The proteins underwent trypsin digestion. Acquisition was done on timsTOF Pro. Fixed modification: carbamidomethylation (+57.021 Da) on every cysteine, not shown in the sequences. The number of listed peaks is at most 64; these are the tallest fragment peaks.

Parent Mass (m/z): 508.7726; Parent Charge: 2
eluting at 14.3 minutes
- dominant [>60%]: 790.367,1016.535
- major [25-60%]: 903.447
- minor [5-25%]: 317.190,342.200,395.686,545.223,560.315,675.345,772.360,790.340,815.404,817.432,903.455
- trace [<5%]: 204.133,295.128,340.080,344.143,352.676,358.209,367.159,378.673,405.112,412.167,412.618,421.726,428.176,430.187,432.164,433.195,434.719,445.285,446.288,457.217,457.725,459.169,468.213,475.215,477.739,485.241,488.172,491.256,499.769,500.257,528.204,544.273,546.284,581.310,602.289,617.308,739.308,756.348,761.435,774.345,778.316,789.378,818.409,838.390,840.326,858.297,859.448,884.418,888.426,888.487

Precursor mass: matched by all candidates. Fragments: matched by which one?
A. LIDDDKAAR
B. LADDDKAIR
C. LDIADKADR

The peptide is LIDDDKAAR (A). Series b and y, matched ions: 8 for A, 1 for B and 3 for C.

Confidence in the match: almost certain
Fragment assignments:
317.190,y(3)
342.200,b(3)
344.143,internal IDD
395.686,y(7)++
445.285,y(4)
459.169,internal IDDD
499.769,p-H2O++
500.257,p-NH3++
560.315,y(5)
675.345,y(6)
772.360,y(7)-H2O
790.367,y(7)
903.455,y(8)
1016.535,p